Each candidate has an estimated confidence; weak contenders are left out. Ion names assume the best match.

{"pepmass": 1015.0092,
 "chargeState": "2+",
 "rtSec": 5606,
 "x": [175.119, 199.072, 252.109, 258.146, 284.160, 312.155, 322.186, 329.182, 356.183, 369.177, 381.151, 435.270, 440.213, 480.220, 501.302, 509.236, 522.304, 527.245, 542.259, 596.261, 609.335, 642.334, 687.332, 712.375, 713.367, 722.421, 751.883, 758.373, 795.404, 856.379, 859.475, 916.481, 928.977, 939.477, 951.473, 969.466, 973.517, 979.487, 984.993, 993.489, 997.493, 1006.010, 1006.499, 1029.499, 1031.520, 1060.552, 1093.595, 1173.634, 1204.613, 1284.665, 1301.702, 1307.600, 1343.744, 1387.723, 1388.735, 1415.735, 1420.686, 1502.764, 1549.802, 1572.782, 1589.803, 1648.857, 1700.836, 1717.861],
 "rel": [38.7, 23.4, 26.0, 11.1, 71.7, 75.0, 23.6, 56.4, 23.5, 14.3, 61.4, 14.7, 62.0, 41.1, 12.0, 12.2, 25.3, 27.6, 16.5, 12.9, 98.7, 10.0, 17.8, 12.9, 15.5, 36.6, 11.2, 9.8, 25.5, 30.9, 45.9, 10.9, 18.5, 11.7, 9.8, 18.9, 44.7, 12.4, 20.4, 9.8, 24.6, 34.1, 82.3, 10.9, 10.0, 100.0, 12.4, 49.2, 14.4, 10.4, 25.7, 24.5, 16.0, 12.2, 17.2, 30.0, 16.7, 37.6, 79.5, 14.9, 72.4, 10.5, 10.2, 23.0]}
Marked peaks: 1006.499 (prec-NH3²⁺); 1549.802 (y13); 381.151 (b3); 480.220 (b4); 175.119 (y1); 1006.010 (prec-H2O²⁺); 252.109 (b2); 1648.857 (y14)
Top hit: (cam)-GHEVPVWDILTSNYVSR (confidence 20%) / GH(cam)EVPVWDILTSNYVSR (confidence 15%)
Measured neutral mass: 2028.004 Da

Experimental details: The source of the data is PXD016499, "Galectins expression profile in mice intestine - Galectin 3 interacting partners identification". The sample was obtained from Mus musculus. Sample conditions: strain: C57BL/6; material: jejunum enterocytes. The enzyme used for digestion was trypsin. Dissociation method: HCD.